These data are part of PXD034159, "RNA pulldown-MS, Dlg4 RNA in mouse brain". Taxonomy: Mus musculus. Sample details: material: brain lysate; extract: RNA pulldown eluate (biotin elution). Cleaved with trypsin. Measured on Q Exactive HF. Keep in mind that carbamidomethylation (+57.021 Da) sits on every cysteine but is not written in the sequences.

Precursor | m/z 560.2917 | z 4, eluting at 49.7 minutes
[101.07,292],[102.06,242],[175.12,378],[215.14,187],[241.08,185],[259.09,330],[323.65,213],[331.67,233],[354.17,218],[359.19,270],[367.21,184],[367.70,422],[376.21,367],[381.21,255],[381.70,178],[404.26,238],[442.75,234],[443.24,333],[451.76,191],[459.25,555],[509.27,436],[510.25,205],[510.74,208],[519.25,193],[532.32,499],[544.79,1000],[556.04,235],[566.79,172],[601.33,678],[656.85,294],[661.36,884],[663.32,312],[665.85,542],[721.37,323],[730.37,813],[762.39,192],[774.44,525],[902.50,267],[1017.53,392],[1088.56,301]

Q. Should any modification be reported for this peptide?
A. No, there is none to report.

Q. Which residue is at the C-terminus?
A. Residue: arginine (R).

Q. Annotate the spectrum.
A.
  101.07 a1
  102.06 E immonium
  175.12 y1
  241.08 EE-H2O internal
  259.09 EE internal
  331.67 b6-H2O++
  376.21 b3-H2O
  381.21 b7-H2O++
  381.70 b7-NH3++
  404.26 y3
  442.75 y7-H2O++
  443.24 y7-NH3++
  451.76 y7++
  509.27 y8++
  510.25 b9-H2O++
  510.74 b9-NH3++
  519.25 b9++
  532.32 y4
  544.79 y9++
  556.04 parent-NH3++++
  566.79 b10-H2O++
  601.33 y10++
  656.85 y11-H2O++
  661.36 y5
  663.32 b6-NH3
  665.85 y11++
  721.37 y12-H2O++
  730.37 y12++
  762.39 b7-NH3
  774.44 y6
  902.50 y7
  1017.53 y8
  1088.56 y9

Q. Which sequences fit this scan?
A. QKHSQAVEELADQLEQTKR
Reliability: high, 99%

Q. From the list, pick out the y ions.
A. y1, y3, y4, y5, y6, y7, y8, y9, y10, y11 and y12.